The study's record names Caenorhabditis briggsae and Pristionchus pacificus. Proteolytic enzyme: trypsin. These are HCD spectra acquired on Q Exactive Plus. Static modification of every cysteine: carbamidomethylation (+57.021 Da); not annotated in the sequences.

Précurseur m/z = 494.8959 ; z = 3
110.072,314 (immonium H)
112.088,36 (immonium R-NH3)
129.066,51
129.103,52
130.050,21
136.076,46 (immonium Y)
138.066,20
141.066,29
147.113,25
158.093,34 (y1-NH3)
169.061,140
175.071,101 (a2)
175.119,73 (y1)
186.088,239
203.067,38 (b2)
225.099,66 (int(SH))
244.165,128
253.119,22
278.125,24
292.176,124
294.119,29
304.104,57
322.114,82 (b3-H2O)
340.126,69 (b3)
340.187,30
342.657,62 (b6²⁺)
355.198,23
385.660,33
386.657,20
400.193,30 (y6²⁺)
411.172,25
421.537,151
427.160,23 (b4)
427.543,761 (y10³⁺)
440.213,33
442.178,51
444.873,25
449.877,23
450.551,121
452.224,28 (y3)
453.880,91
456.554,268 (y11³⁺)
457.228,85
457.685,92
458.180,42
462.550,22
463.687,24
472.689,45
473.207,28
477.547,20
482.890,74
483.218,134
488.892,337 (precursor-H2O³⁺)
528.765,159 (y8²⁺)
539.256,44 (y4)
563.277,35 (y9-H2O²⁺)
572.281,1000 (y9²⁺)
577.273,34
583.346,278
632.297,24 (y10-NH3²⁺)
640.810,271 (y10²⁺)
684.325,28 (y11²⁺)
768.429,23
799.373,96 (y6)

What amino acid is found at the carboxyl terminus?
Arginine [R].

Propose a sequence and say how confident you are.
1) DSHSTRPYSYNR - high, 99%